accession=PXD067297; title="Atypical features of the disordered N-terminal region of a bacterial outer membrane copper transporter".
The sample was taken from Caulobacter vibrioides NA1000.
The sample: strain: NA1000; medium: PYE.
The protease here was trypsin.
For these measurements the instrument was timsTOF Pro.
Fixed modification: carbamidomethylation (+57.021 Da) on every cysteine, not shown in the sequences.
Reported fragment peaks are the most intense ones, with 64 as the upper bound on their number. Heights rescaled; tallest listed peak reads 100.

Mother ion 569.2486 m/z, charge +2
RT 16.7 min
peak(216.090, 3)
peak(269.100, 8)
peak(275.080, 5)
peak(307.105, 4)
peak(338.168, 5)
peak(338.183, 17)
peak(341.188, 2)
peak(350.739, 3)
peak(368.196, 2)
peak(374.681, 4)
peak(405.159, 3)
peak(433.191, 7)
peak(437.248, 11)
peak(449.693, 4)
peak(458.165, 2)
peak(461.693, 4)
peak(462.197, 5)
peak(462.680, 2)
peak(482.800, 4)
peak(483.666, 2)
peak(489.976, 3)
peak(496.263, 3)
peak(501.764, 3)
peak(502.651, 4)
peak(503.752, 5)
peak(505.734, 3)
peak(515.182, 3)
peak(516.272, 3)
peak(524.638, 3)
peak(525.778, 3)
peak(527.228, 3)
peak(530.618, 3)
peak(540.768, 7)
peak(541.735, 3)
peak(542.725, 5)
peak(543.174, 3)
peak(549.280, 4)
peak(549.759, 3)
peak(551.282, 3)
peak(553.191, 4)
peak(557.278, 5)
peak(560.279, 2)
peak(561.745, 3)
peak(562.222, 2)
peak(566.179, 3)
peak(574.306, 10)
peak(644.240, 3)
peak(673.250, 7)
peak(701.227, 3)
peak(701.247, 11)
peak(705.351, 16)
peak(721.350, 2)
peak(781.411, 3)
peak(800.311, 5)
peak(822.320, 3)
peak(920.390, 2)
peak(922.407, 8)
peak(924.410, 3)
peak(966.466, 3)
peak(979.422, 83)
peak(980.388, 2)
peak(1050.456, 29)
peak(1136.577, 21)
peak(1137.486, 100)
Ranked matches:
#1 SAGGCMHVYR	confident
Modifications: only the fixed ones
Molecular formula: C46H72N16O14S2
Theoretical neutral mass: 1136.4855 Da
Precursor mass error: -2.5 ppm
Backbone bonds with an ion: 8 of 9
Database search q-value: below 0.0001
Species: Caulobacter vibrioides
Cleavage: one end was not made by the enzyme
Fragment annotation: y2 +YR 338.183; y3 +V 437.248; y4 +H 574.306; y5 +M 705.351; y6(2+) +C 433.191; y7 +G 922.407; y8 +G 979.422; y9 +A 1050.456; b7 701.247; b8 +V 800.311; y4-NH3 557.278; a7 673.250; precursor 1137.486; internal GGC 275.080